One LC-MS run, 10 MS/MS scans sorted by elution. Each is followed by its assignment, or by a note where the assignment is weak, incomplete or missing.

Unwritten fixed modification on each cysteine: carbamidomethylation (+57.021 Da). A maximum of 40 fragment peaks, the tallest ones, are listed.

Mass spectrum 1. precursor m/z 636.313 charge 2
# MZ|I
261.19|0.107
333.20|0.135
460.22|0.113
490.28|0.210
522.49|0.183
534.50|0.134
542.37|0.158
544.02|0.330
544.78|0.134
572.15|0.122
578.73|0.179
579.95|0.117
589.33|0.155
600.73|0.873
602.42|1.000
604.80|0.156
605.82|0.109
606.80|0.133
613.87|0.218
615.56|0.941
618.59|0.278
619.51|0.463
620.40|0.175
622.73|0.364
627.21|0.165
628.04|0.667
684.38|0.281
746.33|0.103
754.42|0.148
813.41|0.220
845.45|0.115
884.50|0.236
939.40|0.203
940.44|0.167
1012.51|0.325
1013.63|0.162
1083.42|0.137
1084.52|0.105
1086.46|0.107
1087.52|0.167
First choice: GQFGQTNYSAAK
Confidence: 90%
Chemical formula: C55H82N16O19
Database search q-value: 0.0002
Neutral mass: 1270.611 Da
What each peak is: b6 at 619.51, y10^2+ at 544.02, a5 at 490.28, y9 at 939.40, b6 13C at 620.40, precursor-H2O^2+ at 627.21, y7 at 754.42, b3 at 333.20, y10 at 1086.46

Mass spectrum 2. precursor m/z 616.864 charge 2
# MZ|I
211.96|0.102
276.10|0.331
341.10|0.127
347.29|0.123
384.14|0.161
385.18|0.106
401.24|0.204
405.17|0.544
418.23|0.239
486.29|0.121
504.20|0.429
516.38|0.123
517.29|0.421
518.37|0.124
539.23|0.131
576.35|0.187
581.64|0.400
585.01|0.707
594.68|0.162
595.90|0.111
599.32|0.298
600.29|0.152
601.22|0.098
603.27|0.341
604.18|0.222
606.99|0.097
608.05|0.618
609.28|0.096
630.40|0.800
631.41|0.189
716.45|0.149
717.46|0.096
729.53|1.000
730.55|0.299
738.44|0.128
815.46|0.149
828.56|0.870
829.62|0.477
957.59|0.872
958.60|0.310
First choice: M(+15.99)KEVVIVAATR
Confidence: 99%
Chemical formula: C53H97N15O16S
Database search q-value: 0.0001
Neutral mass: 1231.713 Da
What each peak is: y7 at 729.53, y9 at 957.59, y8 at 828.56, y6 at 630.40, precursor-H2O^2+ at 608.05, b3 at 405.17, y8 13C at 829.62, b4 at 504.20, y5 at 517.29, b5 at 603.27, y2 or b2 at 276.10, y9 13C at 958.60, y7 13C at 730.55, y4 at 418.23, y4-NH3 at 401.24, y6 13C at 631.41, b7 at 815.46, b6 at 716.45, y5 13C at 518.37, y3 at 347.29, b4-H2O at 486.29

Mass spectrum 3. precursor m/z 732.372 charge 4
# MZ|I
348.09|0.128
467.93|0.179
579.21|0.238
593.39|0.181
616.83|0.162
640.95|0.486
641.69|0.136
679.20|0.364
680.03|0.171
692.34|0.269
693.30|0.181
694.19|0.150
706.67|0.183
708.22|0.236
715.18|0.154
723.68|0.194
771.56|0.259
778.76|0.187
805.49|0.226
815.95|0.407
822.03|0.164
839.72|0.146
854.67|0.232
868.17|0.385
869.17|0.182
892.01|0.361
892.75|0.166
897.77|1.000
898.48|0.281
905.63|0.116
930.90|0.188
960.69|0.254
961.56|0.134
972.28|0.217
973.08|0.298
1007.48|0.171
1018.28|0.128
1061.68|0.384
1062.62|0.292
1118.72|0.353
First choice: HVEVQVLSDGQGHAIHLGDRDCSLQR
Confidence: 99%
Chemical formula: C121H196N42O41S
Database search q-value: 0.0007
Neutral mass: 2925.459 Da
What each peak is: y24^3+ at 897.77, y17^3+ at 640.95, y15^2+ at 868.17, y19^2+ at 1061.68, y18^3+ or y11^2+ at 679.20, b6 at 692.34, y17^2+ at 960.69, y15^3+ at 579.21, y19^3+ at 708.22, b16^2+ or y23^3+ at 854.67, b7 at 805.49, b5 at 593.39, y7^2+ at 467.93, b9 at 1007.48, y14^2+ at 839.72, y18^2+ at 1018.28

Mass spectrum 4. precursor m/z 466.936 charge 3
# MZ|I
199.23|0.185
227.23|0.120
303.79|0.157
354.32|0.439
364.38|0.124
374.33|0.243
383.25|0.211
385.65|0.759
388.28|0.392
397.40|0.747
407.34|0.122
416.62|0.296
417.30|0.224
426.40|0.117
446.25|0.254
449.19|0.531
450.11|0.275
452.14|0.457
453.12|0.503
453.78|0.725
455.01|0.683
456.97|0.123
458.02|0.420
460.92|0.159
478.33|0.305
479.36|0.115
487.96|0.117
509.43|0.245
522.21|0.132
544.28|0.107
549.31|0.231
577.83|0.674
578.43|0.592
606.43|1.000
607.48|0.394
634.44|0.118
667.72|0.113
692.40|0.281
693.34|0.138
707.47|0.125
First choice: IIHAADATGAAIFK
Confidence: 99%
Chemical formula: C64H103N17O18
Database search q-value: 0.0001
Neutral mass: 1397.786 Da
What each peak is: y6 at 606.43, b8^2+ at 397.40, y7^2+ at 354.32, y6 13C at 607.48, y4 at 478.33, b7 at 692.40, y5 at 549.31, a2 at 199.23, y6^2+ at 303.79, b7 13C at 693.34, y7 at 707.47, b3 at 364.38, y3 at 407.34, b2 at 227.23, b11-H2O^2+ at 487.96, y4 13C at 479.36, b12-H2O^2+ at 544.28

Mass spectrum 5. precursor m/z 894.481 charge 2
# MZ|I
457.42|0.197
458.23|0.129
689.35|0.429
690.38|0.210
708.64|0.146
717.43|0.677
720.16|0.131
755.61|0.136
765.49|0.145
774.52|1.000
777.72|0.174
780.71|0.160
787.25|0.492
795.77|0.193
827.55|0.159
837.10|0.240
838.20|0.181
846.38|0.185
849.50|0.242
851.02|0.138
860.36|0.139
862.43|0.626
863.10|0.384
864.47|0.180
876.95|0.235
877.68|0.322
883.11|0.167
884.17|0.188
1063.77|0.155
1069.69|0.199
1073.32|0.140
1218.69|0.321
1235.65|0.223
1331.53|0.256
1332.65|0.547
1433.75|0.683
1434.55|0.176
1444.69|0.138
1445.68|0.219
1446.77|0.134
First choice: TNKIIQQIEAEQMNK
Confidence: 45%
Alternatives: TNKIIQQLEAEQMNK (45%)
These differ only by I and L, which have the same mass.
Neutral mass: 1786.947 Da
What each peak is (best match): y13^2+ at 787.25, y10 at 1218.69, y11 at 1331.53, y7 at 849.50, b4 at 457.42, y12 at 1444.69

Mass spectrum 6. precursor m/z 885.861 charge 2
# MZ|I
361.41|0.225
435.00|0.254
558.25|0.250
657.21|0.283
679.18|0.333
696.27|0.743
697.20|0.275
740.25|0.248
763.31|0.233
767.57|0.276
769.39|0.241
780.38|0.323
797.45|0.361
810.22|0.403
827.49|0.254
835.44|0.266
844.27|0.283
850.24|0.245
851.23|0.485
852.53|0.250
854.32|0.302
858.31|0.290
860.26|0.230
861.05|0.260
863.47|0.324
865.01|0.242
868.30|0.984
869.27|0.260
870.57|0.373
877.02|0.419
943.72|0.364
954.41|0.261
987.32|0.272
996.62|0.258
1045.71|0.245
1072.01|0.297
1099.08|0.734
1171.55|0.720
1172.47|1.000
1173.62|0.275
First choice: SM(+15.99)DSYGTYDTWSDAR
Confidence: 90%
Chemical formula: C74H103N19O30S
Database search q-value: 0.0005
Neutral mass: 1769.707 Da
What each peak is: y10 at 1171.55, precursor-H2O^2+ at 877.02, b6 at 657.21, b7-H2O at 740.25, y7 at 850.24, y3 at 361.41

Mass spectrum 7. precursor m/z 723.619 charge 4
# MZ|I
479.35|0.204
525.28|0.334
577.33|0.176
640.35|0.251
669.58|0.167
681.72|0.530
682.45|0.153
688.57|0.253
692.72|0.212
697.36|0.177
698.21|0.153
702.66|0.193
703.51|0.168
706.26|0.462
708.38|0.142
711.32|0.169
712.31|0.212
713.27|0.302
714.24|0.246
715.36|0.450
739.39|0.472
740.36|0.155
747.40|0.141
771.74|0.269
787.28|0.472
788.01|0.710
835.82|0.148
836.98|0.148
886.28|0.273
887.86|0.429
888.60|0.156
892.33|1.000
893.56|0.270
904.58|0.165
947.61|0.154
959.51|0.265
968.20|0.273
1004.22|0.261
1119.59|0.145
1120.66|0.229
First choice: M(+15.99)APNPIVFACSNPDPEIKPELAHATR
Confidence: 90%
Chemical formula: C126H199N35O39S2
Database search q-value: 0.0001
Neutral mass: 2890.447 Da
What each peak is: y12^2+ at 681.72, y14^2+ at 787.28, b7 at 739.39, y16^2+ at 887.86, y14^3+ at 525.28, y17^2+ at 968.20, b6 at 640.35, y18^3+ at 669.58, b7 13C at 740.36, b13^2+ at 708.38

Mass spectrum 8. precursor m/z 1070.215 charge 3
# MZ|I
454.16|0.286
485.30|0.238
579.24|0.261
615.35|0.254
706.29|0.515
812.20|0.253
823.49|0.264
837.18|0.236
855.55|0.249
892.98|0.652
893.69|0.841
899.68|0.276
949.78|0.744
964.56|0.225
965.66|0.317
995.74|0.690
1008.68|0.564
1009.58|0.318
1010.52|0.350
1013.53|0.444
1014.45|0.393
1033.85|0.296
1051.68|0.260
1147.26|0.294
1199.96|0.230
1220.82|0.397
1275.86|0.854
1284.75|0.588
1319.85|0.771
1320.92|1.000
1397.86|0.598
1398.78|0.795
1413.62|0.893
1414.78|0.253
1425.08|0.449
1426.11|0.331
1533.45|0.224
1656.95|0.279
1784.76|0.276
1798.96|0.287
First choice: STLLGVAQENGIKIPFECQDGKCGSCLVK
Confidence: 90%
Chemical formula: C136H226N38O45S3
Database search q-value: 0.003
Neutral mass: 3207.623 Da
What each peak is: y23^2+ at 1319.85, y16^2+ at 949.78, b10-H2O at 995.74, y15^2+ at 892.98, y25^2+ at 1397.86, y9 at 1008.68, b14 at 1425.08, y17^2+ or b10 at 1013.53, b14 13C at 1426.11, y9 13C at 1009.58, b9 or b17^2+ at 899.68, y15 at 1784.76, y7 at 823.49

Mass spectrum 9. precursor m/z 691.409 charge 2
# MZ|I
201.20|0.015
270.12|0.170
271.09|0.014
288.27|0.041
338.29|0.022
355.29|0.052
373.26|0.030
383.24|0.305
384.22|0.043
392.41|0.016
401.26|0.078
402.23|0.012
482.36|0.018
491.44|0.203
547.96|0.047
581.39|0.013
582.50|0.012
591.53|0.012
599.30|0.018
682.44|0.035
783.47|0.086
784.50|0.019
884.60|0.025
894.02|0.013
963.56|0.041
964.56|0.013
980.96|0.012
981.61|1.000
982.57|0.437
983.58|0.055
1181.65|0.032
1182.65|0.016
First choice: SISIPTPPLDTLK
Confidence: 90%
Chemical formula: C63H108N14O20
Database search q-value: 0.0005
Neutral mass: 1380.803 Da
What each peak is: y9 at 981.61, y9 13C at 982.57, b4-H2O at 383.24, y9^2+ at 491.44, b3-H2O at 270.12, y7 at 783.47, b4 at 401.26, y10^2+ at 547.96, b4-H2O 13C at 384.22, y9-H2O at 963.56, b3 at 288.27, precursor-H2O^2+ at 682.44, y11 at 1181.65, a4 at 373.26, y8 at 884.60, y7 13C at 784.50, y11 13C at 1182.65, b2 at 201.20, b6-H2O at 581.39, b4 13C at 402.23

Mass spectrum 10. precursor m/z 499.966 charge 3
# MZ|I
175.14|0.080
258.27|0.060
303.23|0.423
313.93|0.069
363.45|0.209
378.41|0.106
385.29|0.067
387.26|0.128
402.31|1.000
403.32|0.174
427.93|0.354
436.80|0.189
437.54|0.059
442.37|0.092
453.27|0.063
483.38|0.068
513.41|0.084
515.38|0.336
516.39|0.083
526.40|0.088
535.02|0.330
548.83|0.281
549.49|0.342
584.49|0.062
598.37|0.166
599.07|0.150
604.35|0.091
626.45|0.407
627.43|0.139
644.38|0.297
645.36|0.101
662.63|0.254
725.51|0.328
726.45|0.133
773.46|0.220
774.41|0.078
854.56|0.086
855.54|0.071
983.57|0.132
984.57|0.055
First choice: AKLEALVEELVQR
Confidence: 99%
Chemical formula: C66H116N18O21
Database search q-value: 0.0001
Neutral mass: 1496.876 Da
What each peak is: y3 at 402.31, y2 at 303.23, b6 at 626.45, b8^2+ at 427.93, y4 at 515.38, b7 at 725.51, y5 at 644.38, b10^2+ at 548.83, b12^2+ at 662.63, y6 at 773.46, b7^2+ at 363.45, y7^2+ at 436.80, y3 13C at 403.32, b11^2+ at 598.37, b7 13C at 726.45, b9 at 983.57, y6^2+ at 387.26, y6-H2O^2+ at 378.41, y5 13C at 645.36, b4 at 442.37, b8 at 854.56, b5 at 513.41, y4 13C at 516.39, y1 at 175.14, y6 13C at 774.41, b6^2+ at 313.93, b9-H2O^2+ at 483.38, y3-NH3 at 385.29, y10-H2O^2+ at 584.49, y4^2+ at 258.27, b9 13C at 984.57

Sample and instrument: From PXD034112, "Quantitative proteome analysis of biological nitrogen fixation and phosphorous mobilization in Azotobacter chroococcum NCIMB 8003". Label-free quantitative proteomics of the free-living diazotroph Azotobacter chroococcum grown under nitrogen-fixing (diazotrophic) and/or phosphorus-mobilizing conditions. Cells were sampled at matched growth and consumption rates to compare proteome changes between conditions. The dataset was later reanalysed to test how statistical methods affect functional enrichment. Experimental condition: organism: Azotobacter chroococcum; strain: NCIMB 8003; material: cells. Protease used: trypsin. MS/MS on Orbitrap Fusion, fragmentation by CID. Expect fragment mass errors of up to 0.5 m/z.